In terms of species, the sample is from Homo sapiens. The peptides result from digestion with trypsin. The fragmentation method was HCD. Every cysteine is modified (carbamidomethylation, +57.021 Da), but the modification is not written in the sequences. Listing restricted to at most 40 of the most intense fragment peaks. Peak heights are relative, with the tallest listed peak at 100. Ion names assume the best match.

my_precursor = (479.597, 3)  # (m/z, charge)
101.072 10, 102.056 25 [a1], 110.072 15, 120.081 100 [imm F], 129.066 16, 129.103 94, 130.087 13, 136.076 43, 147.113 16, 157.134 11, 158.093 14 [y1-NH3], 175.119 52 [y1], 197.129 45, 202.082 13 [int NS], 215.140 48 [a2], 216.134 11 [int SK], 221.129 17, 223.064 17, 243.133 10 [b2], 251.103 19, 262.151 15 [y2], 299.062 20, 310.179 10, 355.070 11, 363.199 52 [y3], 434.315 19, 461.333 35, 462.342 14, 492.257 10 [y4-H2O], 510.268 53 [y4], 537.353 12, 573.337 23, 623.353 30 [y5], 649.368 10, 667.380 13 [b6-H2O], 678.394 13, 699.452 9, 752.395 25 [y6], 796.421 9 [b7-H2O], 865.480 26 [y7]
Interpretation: ELNSKLELFTSR
Assignment confidence: 99%
Mods: none | Matched intensity: 51% | Cleavages seen: 8 of 11 | Protein match: Cohesin subunit SA-2 (STAG2, Q8N3U4) | Protein positions: 359-370 | Organism: Homo sapiens | Order not fixed by the main ion series: E1-L2, N3-K5